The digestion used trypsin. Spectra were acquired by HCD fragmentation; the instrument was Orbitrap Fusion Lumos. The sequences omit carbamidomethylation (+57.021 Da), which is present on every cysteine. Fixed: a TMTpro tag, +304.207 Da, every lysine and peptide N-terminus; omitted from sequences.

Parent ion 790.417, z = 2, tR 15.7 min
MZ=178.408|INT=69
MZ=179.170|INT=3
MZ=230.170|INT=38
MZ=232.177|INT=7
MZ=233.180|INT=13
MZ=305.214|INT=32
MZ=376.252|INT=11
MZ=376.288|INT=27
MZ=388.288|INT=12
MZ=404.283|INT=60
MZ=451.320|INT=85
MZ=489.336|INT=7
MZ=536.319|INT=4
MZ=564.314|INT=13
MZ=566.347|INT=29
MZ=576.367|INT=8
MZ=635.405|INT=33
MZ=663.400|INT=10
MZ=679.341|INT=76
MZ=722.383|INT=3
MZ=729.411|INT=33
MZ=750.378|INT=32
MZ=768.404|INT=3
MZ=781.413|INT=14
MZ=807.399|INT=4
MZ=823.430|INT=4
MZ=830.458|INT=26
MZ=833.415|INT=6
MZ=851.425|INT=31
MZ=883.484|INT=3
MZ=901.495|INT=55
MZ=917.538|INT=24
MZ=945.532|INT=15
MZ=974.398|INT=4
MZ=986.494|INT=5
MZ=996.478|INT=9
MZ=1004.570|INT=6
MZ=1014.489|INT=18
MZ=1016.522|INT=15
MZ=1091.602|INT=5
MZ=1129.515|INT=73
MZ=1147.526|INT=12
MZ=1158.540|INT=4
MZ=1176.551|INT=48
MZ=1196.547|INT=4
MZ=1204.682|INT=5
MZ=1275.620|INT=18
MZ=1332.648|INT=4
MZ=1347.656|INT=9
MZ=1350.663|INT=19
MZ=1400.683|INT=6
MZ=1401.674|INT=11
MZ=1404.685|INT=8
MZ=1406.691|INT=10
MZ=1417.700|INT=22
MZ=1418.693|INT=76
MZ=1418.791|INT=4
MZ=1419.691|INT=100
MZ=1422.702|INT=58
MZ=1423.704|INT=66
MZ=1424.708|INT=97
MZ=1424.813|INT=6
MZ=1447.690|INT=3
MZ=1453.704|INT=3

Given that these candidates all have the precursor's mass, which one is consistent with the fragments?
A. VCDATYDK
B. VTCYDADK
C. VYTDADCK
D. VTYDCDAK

Selected: A, VCDATYDK.

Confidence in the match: 99%
Matched peaks:
451.320  y1
679.341  b3
1129.515  b7
404.283  b1
901.495  y5
1176.551  y7
729.411  y3
305.214  tag ion
750.378  b4
851.425  b5
566.347  y2
376.288  a1
830.458  y4
1014.489  b6
1016.522  y6
781.413  precursor-H2O++
564.314  b2
996.478  b6-H2O
833.415  b5-H2O
986.494  a6
823.430  a5
1158.540  y7-H2O
536.319  a2
883.484  y5-H2O
722.383  a4